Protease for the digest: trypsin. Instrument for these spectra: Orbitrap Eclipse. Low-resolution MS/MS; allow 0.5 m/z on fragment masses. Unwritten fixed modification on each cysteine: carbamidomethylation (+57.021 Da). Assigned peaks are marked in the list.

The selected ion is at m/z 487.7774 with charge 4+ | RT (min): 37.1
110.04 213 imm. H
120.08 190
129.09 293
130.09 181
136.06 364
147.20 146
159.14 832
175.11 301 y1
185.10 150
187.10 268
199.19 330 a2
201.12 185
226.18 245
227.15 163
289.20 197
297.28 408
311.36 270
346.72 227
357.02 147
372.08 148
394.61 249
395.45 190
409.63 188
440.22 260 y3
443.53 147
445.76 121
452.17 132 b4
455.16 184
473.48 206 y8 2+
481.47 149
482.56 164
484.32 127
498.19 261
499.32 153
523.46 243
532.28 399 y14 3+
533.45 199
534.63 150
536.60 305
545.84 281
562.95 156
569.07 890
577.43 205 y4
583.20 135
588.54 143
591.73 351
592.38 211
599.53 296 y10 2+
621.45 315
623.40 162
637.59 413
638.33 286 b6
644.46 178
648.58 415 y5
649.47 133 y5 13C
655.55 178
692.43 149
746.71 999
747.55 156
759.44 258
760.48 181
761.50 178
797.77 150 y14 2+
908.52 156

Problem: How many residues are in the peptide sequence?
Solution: Its length is 17 residues.

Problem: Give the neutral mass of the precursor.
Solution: That works out to 1947.080 Da: (m/z − 1.00728) × 4.

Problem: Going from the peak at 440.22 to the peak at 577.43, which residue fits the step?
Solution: Observed 137.21, residue mass 137.06, matched to histidine (H).

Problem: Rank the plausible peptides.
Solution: IIQPDALHDALLAHHKR
Match probability: 99%

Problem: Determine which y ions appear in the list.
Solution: y1, y3, y4, y5, y8, y10 and y14.

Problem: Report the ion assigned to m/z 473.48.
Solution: The ion at m/z 473.48 is y8 2+, corresponding to the last 8 residues (ALLAHHKR), charge 2+.

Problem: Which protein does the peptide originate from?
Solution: CLU central domain-containing protein (TGME49_298010, S8FEI7), residues 1857 to 1873.